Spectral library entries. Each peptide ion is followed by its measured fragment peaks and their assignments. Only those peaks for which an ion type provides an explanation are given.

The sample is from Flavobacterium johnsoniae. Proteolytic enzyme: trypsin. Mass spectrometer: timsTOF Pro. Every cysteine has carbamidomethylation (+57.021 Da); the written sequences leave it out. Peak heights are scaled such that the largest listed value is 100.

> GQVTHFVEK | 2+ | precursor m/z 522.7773
268.125;5 <b3-NH3>
276.151;9 <y2>
285.152;9 <b3>
338.183;5 <internal-VTH>
485.246;7 <internal-VTHF>
485.756;10 <y8-NH3^2+>
514.265;6 <precursor-NH3^2+>
659.358;23 <y5>
742.376;15 <y6-H2O>
751.388;7 <b7-H2O>
760.396;100 <y6>
859.466;34 <y7>
Assignment confidence: almost certain

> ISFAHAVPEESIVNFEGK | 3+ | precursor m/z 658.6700
347.185;6 <y6^2+>
356.145;25 <internal-PEE>
427.205;7 <internal-FAHA>
443.176;6 <internal-PEES>
480.246;15 <y4>
541.268;11 <b10^2+>
556.282;6 <b5>
575.781;26 <b11-H2O^2+>
584.781;19 <b11^2+>
594.284;19 <y5>
615.803;7 <y11-H2O^2+>
616.298;7 <y11-NH3^2+>
624.804;18 <y11^2+>
627.324;31 <b6>
632.319;19 <b12-H2O^2+>
653.007;6 <precursor-NH3^3+>
655.329;6 <internal-PEESIV>
693.353;100 <y6>
726.394;92 <b7>
806.435;11 <y7>
893.470;34 <y8>
930.962;8 <y17^2+>
952.482;16 <b9>
1150.555;16 <b11-H2O>
1168.562;9 <b11>
Assignment confidence: almost certain